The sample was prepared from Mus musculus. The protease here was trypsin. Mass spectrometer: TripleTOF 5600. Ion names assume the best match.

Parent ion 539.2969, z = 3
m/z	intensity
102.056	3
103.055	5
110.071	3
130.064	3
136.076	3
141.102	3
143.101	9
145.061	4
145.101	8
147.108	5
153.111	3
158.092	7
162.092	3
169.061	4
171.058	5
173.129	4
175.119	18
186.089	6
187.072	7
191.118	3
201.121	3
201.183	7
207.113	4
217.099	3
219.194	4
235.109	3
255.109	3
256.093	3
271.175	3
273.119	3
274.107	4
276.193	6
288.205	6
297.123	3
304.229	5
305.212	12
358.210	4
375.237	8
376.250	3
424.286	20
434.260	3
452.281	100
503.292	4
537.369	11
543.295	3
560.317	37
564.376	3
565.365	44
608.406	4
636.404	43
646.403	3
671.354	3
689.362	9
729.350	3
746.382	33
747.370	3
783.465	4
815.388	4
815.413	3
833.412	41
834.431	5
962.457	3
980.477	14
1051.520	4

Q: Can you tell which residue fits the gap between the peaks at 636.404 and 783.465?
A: A residue mass of 147.068, that of phenylalanine (F), matches the observed gap of 147.061.

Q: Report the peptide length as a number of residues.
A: A total of 12 residues.

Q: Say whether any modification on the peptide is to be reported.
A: Yes - an iTRAQ 8-plex tag on the N-terminus.

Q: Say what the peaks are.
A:
- 175.119: y1
- 288.205: y2
- 375.237: y3
- 503.292: y4
- 560.317: y5
- 689.362: y6
- 746.382: y7
- 833.412: y8
- 980.477: y9
- 1051.520: y10
- 452.281: b1
- 565.365: b2
- 636.404: b3
- 783.465: b4
- 158.092: y1-NH3
- 271.175: y2-NH3
- 358.210: y3-NH3
- 543.295: y5-NH3
- 671.354: y6-H2O
- 729.350: y7-NH3
- 815.388: y8-H2O
- 962.457: y9-H2O
- 424.286: a1
- 537.369: a2
- 608.406: a3
- 145.061: SG internal
- 169.061: GE-H2O internal
- 186.089: GQ internal
- 187.072: GE internal
- 207.113: FS-CO internal
- 217.099: FS-H2O internal
- 235.109: FS internal
- 255.109: GQS-H2O internal
- 273.119: GQS internal
- 102.056: imm(E)
- 305.212: whole tag

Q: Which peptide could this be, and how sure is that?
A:
#1 [iTRAQ8plex]-FIAFSGEGQSLR, probability 99%

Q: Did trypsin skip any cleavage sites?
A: No missed sites.